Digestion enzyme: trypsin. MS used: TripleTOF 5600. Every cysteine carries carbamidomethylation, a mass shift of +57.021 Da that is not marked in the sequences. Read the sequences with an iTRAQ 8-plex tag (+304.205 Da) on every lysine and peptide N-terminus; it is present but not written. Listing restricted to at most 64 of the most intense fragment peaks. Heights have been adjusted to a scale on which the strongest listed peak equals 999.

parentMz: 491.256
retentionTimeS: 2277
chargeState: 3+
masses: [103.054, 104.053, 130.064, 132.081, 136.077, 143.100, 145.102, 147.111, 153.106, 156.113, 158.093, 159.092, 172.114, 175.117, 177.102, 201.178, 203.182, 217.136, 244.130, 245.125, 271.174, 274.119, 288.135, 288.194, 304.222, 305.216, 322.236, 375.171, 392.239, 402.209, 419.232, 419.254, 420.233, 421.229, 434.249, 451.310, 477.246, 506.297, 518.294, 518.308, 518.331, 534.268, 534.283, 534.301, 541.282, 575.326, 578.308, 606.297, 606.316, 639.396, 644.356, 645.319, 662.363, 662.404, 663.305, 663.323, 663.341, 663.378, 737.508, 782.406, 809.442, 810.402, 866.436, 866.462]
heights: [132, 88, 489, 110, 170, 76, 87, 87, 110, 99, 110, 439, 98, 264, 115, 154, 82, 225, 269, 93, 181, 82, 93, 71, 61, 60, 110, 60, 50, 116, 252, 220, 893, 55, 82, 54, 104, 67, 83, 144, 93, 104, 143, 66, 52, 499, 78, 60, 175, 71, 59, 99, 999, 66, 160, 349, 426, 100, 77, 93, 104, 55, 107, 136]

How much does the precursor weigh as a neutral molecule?
A neutral mass of 1470.746 Da follows from (m/z − 1.00728) × 3.

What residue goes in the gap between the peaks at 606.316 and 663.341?
Spacing 57.025 -> glycine (G), residue mass 57.021.

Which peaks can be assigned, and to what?
175.117 [y1 +R]; 288.194 [y2 +L]; 419.254 [y3 +M]; 518.308 [y4 +V]; 575.326 [y5 +G]; 662.363 [y6 +S]; 809.442 [y7 +F]; 866.462 [y8 +G]; 420.233 [b1 +D]; 606.316 [b2 +W]; 663.341 [b3 +G]; 810.402 [b4 +F]; 158.093 [y1-NH3]; 271.174 [y2-NH3]; 402.209 [y3-NH3]; 644.356 [y6-H2O]; 645.319 [b3-H2O]; 392.239 [a1]; 578.308 [a2]; 782.406 [a4]; 244.130 [internal SGV]; 288.135 [internal GVM]; 375.171 [internal SGVM]; 104.053 [imm. M]; 159.092 [imm. W]; 305.216 [intact tag]; 421.229 [b1 isotope]

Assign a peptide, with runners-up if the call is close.
DWGFSGVMLR [firm]